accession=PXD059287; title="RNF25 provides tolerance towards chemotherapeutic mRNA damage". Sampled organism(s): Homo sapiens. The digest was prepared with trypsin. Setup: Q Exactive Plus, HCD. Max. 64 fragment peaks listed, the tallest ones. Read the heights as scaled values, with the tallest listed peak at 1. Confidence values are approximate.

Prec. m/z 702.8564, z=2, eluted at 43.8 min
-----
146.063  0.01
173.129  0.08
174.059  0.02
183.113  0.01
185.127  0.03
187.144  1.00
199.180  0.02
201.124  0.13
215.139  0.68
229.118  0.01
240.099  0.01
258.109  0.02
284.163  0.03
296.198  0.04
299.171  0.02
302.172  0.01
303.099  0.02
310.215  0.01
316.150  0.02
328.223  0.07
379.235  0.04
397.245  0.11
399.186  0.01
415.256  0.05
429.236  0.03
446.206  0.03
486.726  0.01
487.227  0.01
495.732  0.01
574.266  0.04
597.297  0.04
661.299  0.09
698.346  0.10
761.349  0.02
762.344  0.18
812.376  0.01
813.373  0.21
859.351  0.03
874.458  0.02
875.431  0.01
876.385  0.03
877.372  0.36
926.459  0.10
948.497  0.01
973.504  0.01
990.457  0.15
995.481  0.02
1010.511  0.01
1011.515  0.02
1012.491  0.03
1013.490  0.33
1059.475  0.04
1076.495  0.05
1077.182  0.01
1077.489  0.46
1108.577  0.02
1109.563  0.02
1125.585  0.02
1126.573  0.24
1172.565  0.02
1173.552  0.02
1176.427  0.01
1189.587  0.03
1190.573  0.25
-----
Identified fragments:
y1 185.127
y2 299.171
y3 446.206
y4 574.266
y5 661.299
y6 762.344
y7 877.372
y8 990.457
y8 2+ 495.732
y9 1077.489
y10 1190.573
b2 215.139
b3 328.223
b4 415.256
y5-CH4SO 597.297
y6-CH4SO 698.346
y7-CH4SO 813.373
y8-CH4SO 926.459
y8-H2O 2+ 486.726
y9-CH4SO 1013.490
y9-H2O 1059.475
y10-CH4SO 1126.573
y10-H2O 1172.565
y10-NH3 1173.552
b3-H2O 310.215
b4-H2O 397.245
a2 187.144
internal-IS-CO 173.129
internal-IS-H2O 183.113
internal-IS 201.124
internal-LD 229.118
internal-SLD 316.150
internal-ISLD 429.236
y8-H2O 2+ iso1 487.227
Sequence: TIISLDTSQM[Oxidation]NR[Label:13C(6)15N(4)]
Match confidence: secure
Mods: oxidation on M10 and a heavy SILAC label on R12; Chemical formula: C50[13C]6H99N13[15N]4O22S; Calculated monoisotopic mass: 1403.6954 Da; Error: +2.0 ppm; Bonds covered: 10 of 11; From protein: Alkyldihydroxyacetonephosphate synthase, peroxisomal (AGPS, O00116); Organism: Homo sapiens; Order not shown by the fragments: T1-I2